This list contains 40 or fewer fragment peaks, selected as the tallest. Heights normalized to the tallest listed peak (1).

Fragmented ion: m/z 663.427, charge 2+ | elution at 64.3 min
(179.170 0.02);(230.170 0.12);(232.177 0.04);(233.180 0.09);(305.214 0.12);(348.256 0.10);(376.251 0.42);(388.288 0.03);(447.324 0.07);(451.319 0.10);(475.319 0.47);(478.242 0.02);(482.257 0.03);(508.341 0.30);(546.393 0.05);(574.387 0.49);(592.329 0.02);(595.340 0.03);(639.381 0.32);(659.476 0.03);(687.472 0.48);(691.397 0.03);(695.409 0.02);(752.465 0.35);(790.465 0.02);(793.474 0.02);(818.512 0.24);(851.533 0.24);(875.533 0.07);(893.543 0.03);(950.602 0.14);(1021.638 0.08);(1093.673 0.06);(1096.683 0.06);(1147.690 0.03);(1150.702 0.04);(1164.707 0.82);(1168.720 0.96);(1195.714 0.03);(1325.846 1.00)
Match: [TMTpro]-AVVLMGK[TMTpro]
Est. probability: 0.99
Explained intensity: 66%; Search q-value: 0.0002; Source protein: Large ribosomal subunit protein uL10 (Rplp0, P19945); Taxon: Rattus norvegicus; Order not shown by the fragments: none
Fragment assignments:
(179.170 0.02) n/a;(230.170 0.12) n/a;(232.177 0.04) n/a;(233.180 0.09) n/a;(305.214 0.12) whole tag;(348.256 0.10) a1;(376.251 0.42) b1;(388.288 0.03) n/a;(447.324 0.07) a2;(451.319 0.10) y1;(475.319 0.47) b2;(478.242 0.02) n/a;(482.257 0.03) n/a;(508.341 0.30) y2;(546.393 0.05) a3;(574.387 0.49) b3;(592.329 0.02) n/a;(595.340 0.03) n/a;(639.381 0.32) y3;(659.476 0.03) a4;(687.472 0.48) b4;(691.397 0.03) n/a;(695.409 0.02) n/a;(752.465 0.35) y4;(790.465 0.02) n/a;(793.474 0.02) n/a;(818.512 0.24) b5;(851.533 0.24) y5;(875.533 0.07) b6;(893.543 0.03) n/a;(950.602 0.14) y6;(1021.638 0.08) n/a;(1093.673 0.06) n/a;(1096.683 0.06) n/a;(1147.690 0.03) n/a;(1150.702 0.04) n/a;(1164.707 0.82) n/a;(1168.720 0.96) n/a;(1195.714 0.03) n/a;(1325.846 1.00) precursor

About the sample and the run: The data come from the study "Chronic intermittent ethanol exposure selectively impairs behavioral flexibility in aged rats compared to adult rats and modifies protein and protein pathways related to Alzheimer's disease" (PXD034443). The sample was prepared from Rattus norvegicus. Recorded for this sample: material: hippocampus; time: aged (70 weeks old at start); tmt mix: ethanol gavage and water gavage rats; fraction: 21. Digestion: trypsin. For these measurements the instrument was Q Exactive HF.